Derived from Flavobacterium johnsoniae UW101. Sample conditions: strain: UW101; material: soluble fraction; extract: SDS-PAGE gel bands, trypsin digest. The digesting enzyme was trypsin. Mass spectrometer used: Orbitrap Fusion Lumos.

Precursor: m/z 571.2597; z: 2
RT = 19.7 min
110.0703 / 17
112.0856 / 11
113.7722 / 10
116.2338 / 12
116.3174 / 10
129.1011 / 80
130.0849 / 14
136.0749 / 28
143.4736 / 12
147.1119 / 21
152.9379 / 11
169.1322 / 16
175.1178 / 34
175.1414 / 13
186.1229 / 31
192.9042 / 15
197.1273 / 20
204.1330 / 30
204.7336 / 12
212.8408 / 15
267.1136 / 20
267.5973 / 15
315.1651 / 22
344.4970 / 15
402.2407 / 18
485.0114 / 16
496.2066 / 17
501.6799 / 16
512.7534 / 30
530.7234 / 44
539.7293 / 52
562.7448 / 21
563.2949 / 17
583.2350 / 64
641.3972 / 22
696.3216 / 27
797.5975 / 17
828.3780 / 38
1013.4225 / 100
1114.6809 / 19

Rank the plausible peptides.
* KGEM[Oxidation]LSM[Oxidation]EGK (0.99)

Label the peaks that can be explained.
y1 +K = 147.1119 | y2 +G = 204.1330 | y9 = 1013.4225 | b2 +KG = 186.1229 | b3 +E = 315.1651 | y1-H2O = 129.1011 | y1-NH3 = 130.0849 | p-NH3++ = 562.7448

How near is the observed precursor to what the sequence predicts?
The calculated m/z is 571.2650, so the error is -9.3 ppm.